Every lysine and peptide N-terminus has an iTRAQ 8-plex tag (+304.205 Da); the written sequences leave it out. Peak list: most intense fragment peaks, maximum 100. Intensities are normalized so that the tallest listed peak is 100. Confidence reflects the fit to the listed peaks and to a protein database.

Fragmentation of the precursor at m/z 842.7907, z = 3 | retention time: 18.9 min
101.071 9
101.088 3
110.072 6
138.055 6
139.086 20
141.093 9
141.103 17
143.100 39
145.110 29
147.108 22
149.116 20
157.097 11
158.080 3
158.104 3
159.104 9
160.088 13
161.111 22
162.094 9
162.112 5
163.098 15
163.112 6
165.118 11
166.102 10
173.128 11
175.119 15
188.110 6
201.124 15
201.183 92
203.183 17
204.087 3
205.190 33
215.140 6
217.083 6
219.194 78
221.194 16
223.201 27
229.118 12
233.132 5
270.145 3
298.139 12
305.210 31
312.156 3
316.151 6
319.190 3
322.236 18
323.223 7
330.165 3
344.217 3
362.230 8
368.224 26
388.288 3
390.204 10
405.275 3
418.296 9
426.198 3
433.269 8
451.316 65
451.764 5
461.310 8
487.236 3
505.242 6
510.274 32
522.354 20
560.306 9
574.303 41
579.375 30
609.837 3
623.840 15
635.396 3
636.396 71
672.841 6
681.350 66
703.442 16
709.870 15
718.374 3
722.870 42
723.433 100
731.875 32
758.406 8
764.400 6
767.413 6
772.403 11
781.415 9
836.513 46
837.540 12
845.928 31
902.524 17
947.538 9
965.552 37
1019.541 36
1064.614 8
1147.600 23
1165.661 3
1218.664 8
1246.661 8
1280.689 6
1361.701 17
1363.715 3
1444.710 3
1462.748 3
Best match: RIEGSGDQVDTVELSGGAK
Posterior probability: 99%
Modifications: only the fixed ones; Molecular formula: C92[13C]14H180N30[15N]2O38; Mass error: -1.7 ppm; Explained intensity: 54%; Backbone bonds with an ion: 14 of 18; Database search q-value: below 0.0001; Order taken from the database: I2-E3, G4-D7
Peak identities: 101.071 -> immonium Q, 173.128 -> int. TV-CO, 201.124 -> int. TV, 217.083 -> int. DT, 229.118 -> int. VE, 298.139 -> int. VDT-H2O, 305.210 -> tag ion, 312.156 -> int. TVE-H2O, 316.151 -> int. VDT, 330.165 -> int. TVE, 451.316 -> y1, 461.310 -> b1, 510.274 -> b7 2+, 522.354 -> y2, 574.303 -> b8 2+, 579.375 -> y3, 623.840 -> b9 2+, 636.396 -> y4, 672.841 -> b10-NH3 2+, 681.350 -> b10 2+, 703.442 -> b3, 722.870 -> b11-H2O 2+, 723.433 -> y5, 731.875 -> b11 2+, 772.403 -> b12-H2O 2+, 781.415 -> b12 2+, 836.513 -> y6, 845.928 -> b13 2+, 947.538 -> y7-H2O, 965.552 -> y7, 1019.541 -> b7, 1064.614 -> y8, 1147.600 -> b8, 1165.661 -> y9, 1218.664 -> a9, 1246.661 -> b9, 1280.689 -> y10, 1361.701 -> b10, 1444.710 -> b11-H2O, 1462.748 -> b11

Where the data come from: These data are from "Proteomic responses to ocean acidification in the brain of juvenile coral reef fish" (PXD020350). The analysed material came from Acanthochromis polyacanthus. Sample details: material: whole brain; time: juvenile, 5 weeks old; extract: protein, tryptic peptides, SCX fractionated; mixed channels: control and elevated CO2 (short-term, long-term, inter-generational) for sensitive and tolerant parental phenotypes. Protein cleavage by trypsin. Source instrument: Q Exactive HF.